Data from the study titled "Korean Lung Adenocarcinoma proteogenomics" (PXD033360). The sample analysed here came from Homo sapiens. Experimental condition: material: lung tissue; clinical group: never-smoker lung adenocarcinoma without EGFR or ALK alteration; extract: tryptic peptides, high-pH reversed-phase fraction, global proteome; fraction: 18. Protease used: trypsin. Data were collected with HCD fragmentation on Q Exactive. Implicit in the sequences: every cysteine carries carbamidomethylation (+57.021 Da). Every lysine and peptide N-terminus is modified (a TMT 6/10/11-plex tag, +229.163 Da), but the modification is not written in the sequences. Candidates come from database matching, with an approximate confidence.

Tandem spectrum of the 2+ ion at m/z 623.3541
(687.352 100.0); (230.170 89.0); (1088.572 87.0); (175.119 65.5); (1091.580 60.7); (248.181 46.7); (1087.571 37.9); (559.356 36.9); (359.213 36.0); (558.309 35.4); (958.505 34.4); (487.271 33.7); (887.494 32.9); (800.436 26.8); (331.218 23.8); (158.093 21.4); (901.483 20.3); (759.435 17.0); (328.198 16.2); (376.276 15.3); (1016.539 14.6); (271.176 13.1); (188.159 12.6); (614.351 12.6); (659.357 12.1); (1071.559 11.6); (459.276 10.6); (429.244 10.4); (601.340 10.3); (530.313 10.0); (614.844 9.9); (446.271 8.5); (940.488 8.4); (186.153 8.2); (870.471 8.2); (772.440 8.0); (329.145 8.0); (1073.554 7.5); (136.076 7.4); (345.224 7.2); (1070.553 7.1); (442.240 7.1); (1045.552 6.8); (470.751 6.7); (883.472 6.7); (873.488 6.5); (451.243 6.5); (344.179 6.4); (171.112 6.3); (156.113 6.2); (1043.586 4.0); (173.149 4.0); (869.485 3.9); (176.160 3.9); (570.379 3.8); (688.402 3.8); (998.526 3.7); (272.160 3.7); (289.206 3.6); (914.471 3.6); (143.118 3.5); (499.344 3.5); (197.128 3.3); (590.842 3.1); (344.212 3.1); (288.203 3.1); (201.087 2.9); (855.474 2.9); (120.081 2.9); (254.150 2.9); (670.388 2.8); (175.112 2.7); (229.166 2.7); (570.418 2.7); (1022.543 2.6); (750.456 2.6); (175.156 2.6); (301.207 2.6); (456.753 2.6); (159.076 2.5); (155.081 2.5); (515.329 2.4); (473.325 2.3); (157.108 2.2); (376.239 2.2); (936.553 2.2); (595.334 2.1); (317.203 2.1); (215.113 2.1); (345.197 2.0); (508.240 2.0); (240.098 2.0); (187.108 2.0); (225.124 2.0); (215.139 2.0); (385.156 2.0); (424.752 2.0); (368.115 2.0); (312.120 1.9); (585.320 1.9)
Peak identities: 175.12 is y(1); 288.20 is y(2); 345.22 is y(3); 446.27 is y(4); 559.36 is y(5); 688.40 is y(6); 759.44 is y(7); 887.49 is y(8); 359.21 is b(1); 487.27 is b(2); 558.31 is b(3); 687.35 is b(4); 800.44 is b(5); 901.48 is b(6); 958.51 is b(7); 157.11 is y(1)-H2O; 158.09 is y(1)-NH3; 271.18 is y(2)-NH3; 328.20 is y(3)-NH3; 429.24 is y(4)-NH3; 670.39 is y(6)-H2O; 869.49 is y(8)-H2O; 870.47 is y(8)-NH3; 883.47 is b(6)-H2O; 940.49 is b(7)-H2O; 331.22 is a(1); 459.28 is a(2); 530.31 is a(3); 659.36 is a(4); 772.44 is a(5); 873.49 is a(6); 614.35 is precursor-H2O^2; 614.84 is precursor-NH3^2; 143.12 is internal GL-CO; 159.08 is internal TG; 171.11 is internal GL; 197.13 is internal LT-H2O; 201.09 is internal AE; 215.14 is internal LT; 254.15 is internal LTG-H2O; 272.16 is internal LTG; 329.15 is internal QAE; 344.18 is internal ELT; 230.17 is intact tag
Best hit: EQAELTGLR
Assignment confidence: 99%
Modified residues: only the fixed ones | Molecular formula: C50[13C]4H93N14[15N]O18 | Error: +0.7 ppm | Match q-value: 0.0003 | Protein match: Serine/threonine-protein phosphatase PGAM5, mitochondrial (PGAM5, Q96HS1) | Protein positions: 126-134 | Organism: Homo sapiens | Observed mass: 1244.694 Da | Order taken from the database: none